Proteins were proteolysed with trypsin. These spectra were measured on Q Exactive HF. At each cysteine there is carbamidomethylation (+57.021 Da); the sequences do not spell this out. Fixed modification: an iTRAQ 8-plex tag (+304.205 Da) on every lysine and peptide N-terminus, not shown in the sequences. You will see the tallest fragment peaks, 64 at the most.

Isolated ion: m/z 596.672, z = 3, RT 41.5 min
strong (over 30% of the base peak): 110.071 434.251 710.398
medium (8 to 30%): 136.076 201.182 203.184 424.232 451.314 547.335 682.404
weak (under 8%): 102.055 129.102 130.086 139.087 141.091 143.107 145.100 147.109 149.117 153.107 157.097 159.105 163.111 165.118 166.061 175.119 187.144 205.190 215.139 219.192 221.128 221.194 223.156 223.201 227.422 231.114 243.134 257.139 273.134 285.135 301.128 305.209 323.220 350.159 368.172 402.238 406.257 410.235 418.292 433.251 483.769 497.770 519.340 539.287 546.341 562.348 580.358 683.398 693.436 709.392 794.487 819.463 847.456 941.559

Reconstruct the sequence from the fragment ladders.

A neutral mass of 1786.994 Da follows from the precursor at m/z 596.672 with charge 3+.

Take water plus a proton (19.018) as the start and read the y series from the C-terminus:
y1 451.314: +432.296 = K(+304.21)
y2 580.358: +129.044 = E
y3 693.436: +113.078 = L/I
y4 794.487: +101.051 = T
y5 941.559: +147.072 = F
Subtract the last y ion from the whole peptide (MH+): 846.44 = a gap (residues unknown)

b series | from N-terminus | start H+ (1.007):
b1 434.251: +433.244 = E with the terminal +304.21
b2 547.335: +113.084 = L/I
b3 710.398: +163.063 = Y
b4 847.456: +137.058 = H

Assigned peptide EIYHFTLEK, theoretical mass 1787.008 Da. The masses do not tell L from I, so that choice is not read from the ladders.

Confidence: 0.99
Annotation:
- Imm-E, 102.06
- Imm-H, 110.07
- Imm-Y, 136.08
- internal TL-CO, 187.14
- internal TL, 215.14
- internal LE, 243.13
- internal HF-CO, 257.14
- internal YH-CO, 273.13
- internal HF, 285.14
- internal YH, 301.13
- intact tag, 305.21
- a1, 406.26
- b4²⁺, 424.23
- b1, 434.25
- y1, 451.31
- b5²⁺, 497.77
- a2, 519.34
- b6-H2O²⁺, 539.29
- b2, 547.34
- y2-H2O, 562.35
- y2, 580.36
- a3, 682.40
- y3, 693.44
- b3, 710.40
- y4, 794.49
- a4, 819.46
- b4, 847.46
- y5, 941.56